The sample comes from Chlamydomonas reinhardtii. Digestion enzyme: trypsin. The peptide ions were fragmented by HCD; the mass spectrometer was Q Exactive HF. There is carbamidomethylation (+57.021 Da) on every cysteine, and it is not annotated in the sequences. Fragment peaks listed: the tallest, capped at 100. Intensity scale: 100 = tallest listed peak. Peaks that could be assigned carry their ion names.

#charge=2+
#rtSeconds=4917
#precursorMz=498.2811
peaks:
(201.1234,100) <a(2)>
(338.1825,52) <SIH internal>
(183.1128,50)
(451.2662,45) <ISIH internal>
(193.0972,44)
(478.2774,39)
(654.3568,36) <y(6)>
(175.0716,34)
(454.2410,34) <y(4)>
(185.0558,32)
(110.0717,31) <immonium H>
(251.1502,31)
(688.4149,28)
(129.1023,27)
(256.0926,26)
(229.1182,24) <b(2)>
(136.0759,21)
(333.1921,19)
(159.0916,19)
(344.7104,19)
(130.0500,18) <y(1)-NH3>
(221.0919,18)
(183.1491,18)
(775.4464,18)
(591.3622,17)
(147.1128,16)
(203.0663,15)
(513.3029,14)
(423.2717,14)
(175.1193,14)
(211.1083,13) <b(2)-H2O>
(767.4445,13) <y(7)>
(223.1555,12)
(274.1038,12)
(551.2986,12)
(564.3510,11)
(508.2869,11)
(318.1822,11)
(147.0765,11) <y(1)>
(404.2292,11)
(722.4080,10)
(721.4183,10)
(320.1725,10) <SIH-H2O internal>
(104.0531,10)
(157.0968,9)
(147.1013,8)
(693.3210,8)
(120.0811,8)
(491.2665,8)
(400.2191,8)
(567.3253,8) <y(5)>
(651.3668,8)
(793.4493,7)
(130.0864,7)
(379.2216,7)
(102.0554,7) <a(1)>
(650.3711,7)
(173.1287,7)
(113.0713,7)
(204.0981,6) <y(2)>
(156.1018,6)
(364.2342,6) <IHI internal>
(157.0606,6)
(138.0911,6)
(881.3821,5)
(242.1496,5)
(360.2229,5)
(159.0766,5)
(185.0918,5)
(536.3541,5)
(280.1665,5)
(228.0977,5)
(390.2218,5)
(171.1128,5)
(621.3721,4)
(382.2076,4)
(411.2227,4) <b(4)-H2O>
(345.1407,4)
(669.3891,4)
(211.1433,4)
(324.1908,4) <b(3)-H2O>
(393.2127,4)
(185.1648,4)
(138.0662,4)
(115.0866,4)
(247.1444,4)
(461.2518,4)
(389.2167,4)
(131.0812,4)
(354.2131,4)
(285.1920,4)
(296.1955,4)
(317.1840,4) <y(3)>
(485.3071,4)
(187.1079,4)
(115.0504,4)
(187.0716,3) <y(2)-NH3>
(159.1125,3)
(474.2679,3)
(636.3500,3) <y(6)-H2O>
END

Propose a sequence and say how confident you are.
EVISIHIGQ
Assignment confidence: high
Competing matches: none found